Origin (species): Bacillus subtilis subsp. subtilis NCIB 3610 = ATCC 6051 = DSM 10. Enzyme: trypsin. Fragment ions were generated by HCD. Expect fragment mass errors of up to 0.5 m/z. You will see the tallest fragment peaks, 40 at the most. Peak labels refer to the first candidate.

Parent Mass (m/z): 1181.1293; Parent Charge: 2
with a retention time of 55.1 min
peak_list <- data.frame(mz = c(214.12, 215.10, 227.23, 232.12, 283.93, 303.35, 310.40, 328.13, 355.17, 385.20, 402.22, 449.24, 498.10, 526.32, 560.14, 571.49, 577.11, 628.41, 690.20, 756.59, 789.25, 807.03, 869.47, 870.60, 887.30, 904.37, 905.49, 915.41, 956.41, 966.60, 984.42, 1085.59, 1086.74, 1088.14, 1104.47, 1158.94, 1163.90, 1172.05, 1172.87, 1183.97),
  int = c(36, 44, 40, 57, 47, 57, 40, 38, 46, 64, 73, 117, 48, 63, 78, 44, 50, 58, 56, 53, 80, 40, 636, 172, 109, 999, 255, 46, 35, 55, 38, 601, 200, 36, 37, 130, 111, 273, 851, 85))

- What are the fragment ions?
  214.12 -> y2-H2O, 215.10 -> y2-NH3, 232.12 -> y2, 328.13 -> y3-NH3, 385.20 -> y4-NH3, 402.22 -> y4, 449.24 -> b3, 560.14 -> b4-NH3, 577.11 -> b4, 628.41 -> y6, 690.20 -> b5, 756.59 -> y7, 789.25 -> b6, 869.47 -> y8, 870.60 -> y8 isotope, 887.30 -> b7-NH3, 904.37 -> b7, 905.49 -> b7 isotope, 966.60 -> y9-H2O, 984.42 -> y9, 1085.59 -> y10, 1086.74 -> y10 isotope, 1104.47 -> b9, 1172.05 -> parent-H2O²⁺

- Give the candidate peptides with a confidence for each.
    RYEQLVDSLGDTDIQLLGIGR (0.99)

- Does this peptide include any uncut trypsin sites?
  The chain stayed uncut after R1, which makes 1.

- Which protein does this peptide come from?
  Glucosamine-6-phosphate deaminase 1 (nagB, O35000), residues 115 to 135.

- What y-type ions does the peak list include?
  y2, y4, y6, y7, y8, y9 and y10.

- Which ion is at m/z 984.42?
  m/z 984.42 is labelled y9, which refers to the last 9 residues (DIQLLGIGR), charge 1+.